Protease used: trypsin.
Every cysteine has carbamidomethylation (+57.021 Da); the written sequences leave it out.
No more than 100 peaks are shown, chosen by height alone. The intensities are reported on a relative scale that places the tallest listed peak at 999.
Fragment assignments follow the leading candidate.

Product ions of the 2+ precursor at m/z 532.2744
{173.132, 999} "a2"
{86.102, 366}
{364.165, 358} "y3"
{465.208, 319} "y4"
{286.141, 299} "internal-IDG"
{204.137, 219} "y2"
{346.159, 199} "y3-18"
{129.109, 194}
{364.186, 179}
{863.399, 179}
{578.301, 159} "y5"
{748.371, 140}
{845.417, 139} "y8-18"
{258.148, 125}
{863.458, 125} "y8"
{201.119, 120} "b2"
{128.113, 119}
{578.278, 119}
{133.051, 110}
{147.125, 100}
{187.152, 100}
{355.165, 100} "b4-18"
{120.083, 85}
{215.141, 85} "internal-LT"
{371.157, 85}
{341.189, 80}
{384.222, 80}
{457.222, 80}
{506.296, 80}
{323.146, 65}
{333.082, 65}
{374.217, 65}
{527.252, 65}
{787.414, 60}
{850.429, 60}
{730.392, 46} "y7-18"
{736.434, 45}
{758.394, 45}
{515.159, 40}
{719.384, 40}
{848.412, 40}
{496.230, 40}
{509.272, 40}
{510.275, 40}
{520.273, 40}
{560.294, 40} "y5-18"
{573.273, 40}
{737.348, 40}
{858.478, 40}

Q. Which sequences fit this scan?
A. SIDGLLTCGK
Posterior probability: 0.99
Alternatives: -

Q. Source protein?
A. Flagellum-specific ATP synthase (fliI, O07025, Helicobacter pylori), residues 147 to 156.

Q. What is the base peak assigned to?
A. What appears at m/z 173.132 is a2, namely the first 2 residues (SI), charge 1+, minus CO.